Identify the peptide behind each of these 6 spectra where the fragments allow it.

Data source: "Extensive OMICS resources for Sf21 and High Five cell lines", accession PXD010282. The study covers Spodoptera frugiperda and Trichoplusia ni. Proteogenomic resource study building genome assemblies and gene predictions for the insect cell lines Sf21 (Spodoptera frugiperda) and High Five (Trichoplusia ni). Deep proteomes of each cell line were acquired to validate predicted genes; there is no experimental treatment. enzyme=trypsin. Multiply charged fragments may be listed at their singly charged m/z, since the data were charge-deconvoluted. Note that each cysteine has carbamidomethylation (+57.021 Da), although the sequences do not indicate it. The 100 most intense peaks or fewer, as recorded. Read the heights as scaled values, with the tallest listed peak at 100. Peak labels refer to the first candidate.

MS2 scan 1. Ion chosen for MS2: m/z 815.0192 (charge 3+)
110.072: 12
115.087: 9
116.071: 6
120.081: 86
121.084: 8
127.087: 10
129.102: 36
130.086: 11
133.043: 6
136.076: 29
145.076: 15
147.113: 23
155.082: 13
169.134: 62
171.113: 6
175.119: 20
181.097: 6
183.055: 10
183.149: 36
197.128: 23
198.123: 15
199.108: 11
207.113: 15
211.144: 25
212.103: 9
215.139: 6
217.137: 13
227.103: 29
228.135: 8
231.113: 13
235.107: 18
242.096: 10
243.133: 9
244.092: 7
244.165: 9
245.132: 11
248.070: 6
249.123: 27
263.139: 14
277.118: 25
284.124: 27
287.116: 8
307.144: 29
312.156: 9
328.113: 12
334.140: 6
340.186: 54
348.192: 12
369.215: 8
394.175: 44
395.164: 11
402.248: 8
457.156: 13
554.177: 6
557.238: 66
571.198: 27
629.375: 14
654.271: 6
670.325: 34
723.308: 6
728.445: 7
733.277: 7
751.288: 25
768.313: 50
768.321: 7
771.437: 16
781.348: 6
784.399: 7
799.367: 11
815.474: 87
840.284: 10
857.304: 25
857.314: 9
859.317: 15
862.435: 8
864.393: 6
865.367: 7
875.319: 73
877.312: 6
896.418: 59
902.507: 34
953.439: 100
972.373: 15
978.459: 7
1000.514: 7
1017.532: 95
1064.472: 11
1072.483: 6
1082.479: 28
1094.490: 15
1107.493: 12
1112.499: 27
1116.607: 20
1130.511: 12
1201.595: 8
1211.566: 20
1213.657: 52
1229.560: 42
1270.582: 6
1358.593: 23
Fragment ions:
953.439	y8
120.081	imm(F)
875.319	b7
557.238	y4
896.418	y7
340.186	PLE internal
394.175	y3
1229.560	y10
129.102	y1-H2O
670.325	y5
307.144	y2
136.076	imm(Y)
1082.479	y9
284.124	EGP internal
1358.593	y11
147.113	y1
972.373	b8
799.367	y6
130.086	y1-NH3
1064.472	y9-H2O
857.314	b7-H2O
121.084	imm(F) isotope
334.140	FEG internal
781.348	y6-H2O
133.043	a1
Ranking:
* CKP(+15.99)DDENPLEFEGPEIYSCK: about even, 45%

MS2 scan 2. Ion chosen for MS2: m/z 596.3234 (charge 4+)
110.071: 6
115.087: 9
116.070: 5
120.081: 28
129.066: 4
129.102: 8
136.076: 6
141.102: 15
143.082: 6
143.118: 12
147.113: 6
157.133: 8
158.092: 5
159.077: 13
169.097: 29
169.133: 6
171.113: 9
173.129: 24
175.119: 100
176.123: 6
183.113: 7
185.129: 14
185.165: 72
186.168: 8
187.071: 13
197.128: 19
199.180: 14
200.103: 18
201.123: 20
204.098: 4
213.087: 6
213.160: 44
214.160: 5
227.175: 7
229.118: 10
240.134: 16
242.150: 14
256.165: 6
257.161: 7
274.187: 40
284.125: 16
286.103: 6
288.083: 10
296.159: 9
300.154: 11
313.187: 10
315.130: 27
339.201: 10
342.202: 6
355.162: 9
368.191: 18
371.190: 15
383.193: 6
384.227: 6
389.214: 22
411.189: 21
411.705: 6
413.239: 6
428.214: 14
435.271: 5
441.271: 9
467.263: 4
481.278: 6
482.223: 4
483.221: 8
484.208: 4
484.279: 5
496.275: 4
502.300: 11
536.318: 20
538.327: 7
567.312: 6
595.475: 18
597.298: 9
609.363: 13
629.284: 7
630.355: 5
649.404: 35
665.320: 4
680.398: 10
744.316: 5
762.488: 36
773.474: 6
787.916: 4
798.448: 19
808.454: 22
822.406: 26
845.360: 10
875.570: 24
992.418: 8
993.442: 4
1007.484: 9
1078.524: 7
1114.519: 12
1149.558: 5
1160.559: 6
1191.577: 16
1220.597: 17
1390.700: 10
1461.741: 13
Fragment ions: -
Ranking: no confident match

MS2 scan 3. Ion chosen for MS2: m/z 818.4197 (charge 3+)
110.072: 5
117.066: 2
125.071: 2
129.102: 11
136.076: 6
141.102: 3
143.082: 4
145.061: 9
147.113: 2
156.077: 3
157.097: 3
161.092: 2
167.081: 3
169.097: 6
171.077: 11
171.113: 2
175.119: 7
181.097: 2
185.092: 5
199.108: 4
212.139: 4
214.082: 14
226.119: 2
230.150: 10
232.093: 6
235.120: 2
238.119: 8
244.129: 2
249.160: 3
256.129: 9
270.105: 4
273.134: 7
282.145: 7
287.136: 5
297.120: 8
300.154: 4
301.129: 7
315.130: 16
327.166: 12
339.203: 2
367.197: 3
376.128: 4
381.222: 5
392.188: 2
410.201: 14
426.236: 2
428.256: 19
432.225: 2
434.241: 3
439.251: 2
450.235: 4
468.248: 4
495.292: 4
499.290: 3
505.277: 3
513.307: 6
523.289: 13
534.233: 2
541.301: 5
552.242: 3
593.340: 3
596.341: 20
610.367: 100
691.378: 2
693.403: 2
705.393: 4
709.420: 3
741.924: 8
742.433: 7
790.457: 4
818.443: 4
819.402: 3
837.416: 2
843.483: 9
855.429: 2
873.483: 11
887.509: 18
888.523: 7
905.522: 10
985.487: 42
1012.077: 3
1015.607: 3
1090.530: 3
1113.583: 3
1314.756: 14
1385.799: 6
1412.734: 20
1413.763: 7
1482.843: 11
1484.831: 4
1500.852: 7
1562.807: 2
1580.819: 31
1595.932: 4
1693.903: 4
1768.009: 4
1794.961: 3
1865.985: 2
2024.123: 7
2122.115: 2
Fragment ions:
610.367	y6
985.487	y9
1580.819	y15
1412.734	y13
596.341	PAPTTK internal
887.509	y9-H3PO4
315.130	b4-H2O
214.082	b3-H2O
1314.756	y13-H3PO4
327.166	PSAA internal
1482.843	y15-H3PO4
230.150	TK internal
145.061	b2
256.129	PSA internal
741.924	y15-H3PO4++
238.119	PSA-H2O internal
282.145	PTT-H2O internal
742.433	y15-H3PO4++ isotope
175.119	y1
169.097	PA internal
1385.799	y14-H3PO4
232.093	b3
541.301	PSAATL internal
185.092	PS internal
1693.903	y16
1768.009	y18-H3PO4
300.154	PTT internal
1595.932	y16-H3PO4
376.128	PPT(+79.97) internal
143.082	AA internal
212.139	TK-H2O internal
468.248	PAPTT internal
790.457	y8-H3PO4
199.108	TP internal
367.197	PAPT internal
141.102	PA-CO internal
1015.607	y10-H3PO4
1012.077	y21-H3PO4++
1794.961	y17
157.097	PS-CO internal
1090.530	b23++
593.340	y6-NH3
1113.583	y10
167.081	PS-H2O internal
181.097	TP-H2O internal
855.429	b10-H2O
171.113	AV internal
117.066	a2
1562.807	y15-H2O
244.129	AAT internal
339.203	PAAV internal
693.403	y7-H3PO4
226.119	AAT-H2O internal
1865.985	y18
Ranking:
* SGSTPSAATLPAPTTKPPT(+79.97)PPAAVR: almost certain, 98%
Share of listed intensity explained: 66%; Stretches of unproven order: S1-G2, T4-A7, P11-A12, P13-T15, P17-T19, P20-A23

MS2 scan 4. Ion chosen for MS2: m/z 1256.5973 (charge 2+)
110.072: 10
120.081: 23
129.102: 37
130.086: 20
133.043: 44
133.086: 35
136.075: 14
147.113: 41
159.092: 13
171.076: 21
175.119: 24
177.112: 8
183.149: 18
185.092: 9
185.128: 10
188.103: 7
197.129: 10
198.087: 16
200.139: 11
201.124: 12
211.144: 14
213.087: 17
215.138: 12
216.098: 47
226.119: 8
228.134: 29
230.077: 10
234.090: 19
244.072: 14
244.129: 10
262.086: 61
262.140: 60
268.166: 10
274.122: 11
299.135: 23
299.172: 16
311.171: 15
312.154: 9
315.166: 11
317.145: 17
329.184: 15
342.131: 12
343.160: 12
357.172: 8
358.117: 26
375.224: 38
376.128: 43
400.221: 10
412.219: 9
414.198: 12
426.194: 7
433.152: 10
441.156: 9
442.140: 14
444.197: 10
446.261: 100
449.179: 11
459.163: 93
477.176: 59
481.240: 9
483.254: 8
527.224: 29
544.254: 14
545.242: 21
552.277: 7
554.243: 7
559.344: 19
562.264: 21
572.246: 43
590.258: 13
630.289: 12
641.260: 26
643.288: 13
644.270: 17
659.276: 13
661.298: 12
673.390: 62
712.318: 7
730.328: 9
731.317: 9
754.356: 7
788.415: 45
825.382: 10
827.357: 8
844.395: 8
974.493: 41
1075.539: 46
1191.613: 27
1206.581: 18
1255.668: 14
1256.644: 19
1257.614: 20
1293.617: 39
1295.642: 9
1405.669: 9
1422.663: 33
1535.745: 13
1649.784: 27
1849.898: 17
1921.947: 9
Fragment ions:
446.261	y4
459.163	b4-H2O
673.390	y6
262.086	b2
262.140	y2
477.176	b4
216.098	TN internal
1075.539	y9
788.415	y7
133.043	a1
376.128	b3
572.246	b5-H2O
974.493	y8
147.113	y1
1293.617	y11
375.224	y3
129.102	y1-H2O
1422.663	y12
228.134	LN internal
1649.784	y14
358.117	b3-H2O
299.135	TNT-H2O internal
562.264	a5
130.086	y1-NH3
559.344	y5
234.090	a2
1206.581	y10
644.270	b6-NH3
1849.898	y16
317.145	TNT internal
299.172	NIA internal
198.087	TN-H2O internal
311.171	NTL-H2O internal
329.184	NTL internal
244.072	b2-H2O
590.258	b5
1535.745	y13
643.288	b6-H2O
159.092	imm(W)
201.124	SL internal
661.298	b6
215.138	TL internal
343.160	DNI internal
414.198	DNIA internal
315.166	SLN internal
200.139	LN-CO internal
449.179	a4
400.221	NTLA internal
230.077	DN internal
197.129	TL-H2O internal
244.129	y2-H2O
185.128	LA internal
188.103	TN-CO internal
Ranking:
* CTNTLASLNLESMTWDNIALDK picked at isotope +2: almost certain, 99%
Share of listed intensity explained: 70%; Taxon: Spodoptera frugiperda; Stretches of unproven order: C1-T2, S7-L8

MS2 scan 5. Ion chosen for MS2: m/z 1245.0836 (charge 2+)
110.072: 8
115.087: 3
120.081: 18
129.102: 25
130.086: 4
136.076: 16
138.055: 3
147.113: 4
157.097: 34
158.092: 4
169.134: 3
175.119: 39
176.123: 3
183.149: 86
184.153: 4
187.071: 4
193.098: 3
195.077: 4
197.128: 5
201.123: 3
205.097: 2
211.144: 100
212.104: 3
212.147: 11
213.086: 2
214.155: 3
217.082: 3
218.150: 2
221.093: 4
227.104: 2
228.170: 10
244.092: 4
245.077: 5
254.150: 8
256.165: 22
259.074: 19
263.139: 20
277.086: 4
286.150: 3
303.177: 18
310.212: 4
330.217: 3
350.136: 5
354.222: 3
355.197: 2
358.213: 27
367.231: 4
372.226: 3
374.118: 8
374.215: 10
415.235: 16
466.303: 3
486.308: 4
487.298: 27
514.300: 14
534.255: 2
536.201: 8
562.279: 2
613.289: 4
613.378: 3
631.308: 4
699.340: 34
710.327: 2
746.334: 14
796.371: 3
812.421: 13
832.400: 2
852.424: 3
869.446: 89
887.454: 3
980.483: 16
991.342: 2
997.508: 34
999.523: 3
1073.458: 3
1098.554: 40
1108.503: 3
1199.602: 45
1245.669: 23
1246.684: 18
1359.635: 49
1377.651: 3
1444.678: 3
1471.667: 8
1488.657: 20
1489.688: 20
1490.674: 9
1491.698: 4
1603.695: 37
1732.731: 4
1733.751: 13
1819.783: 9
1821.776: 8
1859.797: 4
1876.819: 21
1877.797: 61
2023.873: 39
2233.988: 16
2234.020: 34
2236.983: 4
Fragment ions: -
Ranking: not identified

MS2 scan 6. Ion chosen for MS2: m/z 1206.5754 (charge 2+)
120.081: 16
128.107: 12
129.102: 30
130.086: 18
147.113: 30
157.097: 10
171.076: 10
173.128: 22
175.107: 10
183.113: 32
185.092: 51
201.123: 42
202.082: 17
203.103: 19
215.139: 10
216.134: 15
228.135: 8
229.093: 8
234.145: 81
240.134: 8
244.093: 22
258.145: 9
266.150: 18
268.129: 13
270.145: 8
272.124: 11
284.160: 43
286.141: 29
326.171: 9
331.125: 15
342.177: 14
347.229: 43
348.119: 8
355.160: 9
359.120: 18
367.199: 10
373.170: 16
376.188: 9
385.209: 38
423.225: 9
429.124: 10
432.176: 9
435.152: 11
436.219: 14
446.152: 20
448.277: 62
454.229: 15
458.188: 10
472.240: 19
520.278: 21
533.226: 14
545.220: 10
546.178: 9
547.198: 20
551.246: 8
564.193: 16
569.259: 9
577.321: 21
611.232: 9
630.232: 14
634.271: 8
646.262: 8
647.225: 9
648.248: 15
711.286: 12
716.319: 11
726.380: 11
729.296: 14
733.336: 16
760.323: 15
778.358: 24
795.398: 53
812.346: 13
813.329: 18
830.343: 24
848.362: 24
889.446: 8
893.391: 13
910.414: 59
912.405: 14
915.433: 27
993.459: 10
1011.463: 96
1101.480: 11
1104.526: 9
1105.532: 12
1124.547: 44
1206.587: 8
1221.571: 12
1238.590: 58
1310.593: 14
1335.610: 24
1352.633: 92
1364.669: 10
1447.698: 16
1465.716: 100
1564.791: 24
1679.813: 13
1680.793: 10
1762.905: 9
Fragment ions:
1465.716	y12
1011.463	y8
1352.633	y11
234.145	y2
448.277	y4
910.414	y7
1238.590	y10
185.092	TT-H2O internal
1124.547	y9
284.160	b3-H2O
347.229	y3
201.123	b2
385.209	b4-H2O
183.113	b2-H2O
129.102	y1-H2O
147.113	y1
778.358	y6-NH3
1564.791	y13
1335.610	y11-NH3
848.362	b8
244.093	NE internal
173.128	a2
577.321	y5
446.152	SNED internal
472.240	b5-H2O
203.103	TT internal
130.086	y1-NH3
359.120	NED internal
202.082	SN internal
733.336	b7
564.193	TDW(+31.99)E internal
1447.698	y12-H2O
216.134	y2-H2O
331.125	SNE internal
342.177	LNN internal
893.391	y7-NH3
1679.813	y14
1221.571	y10-NH3
435.152	TDW(+31.99) internal
458.188	NEDV internal
993.459	y8-H2O
215.139	LT internal
175.107	TT-CO internal
432.176	TSNE internal
348.119	W(+31.99)E internal
229.093	NN internal
228.135	LN internal
Ranking:
* VTTTSNEDVLNNLTDW(+31.99)ETLSK: highly likely, 90%
Share of listed intensity explained: 66%; Stretches of unproven order: V1-T2, T3-E7, D15-W16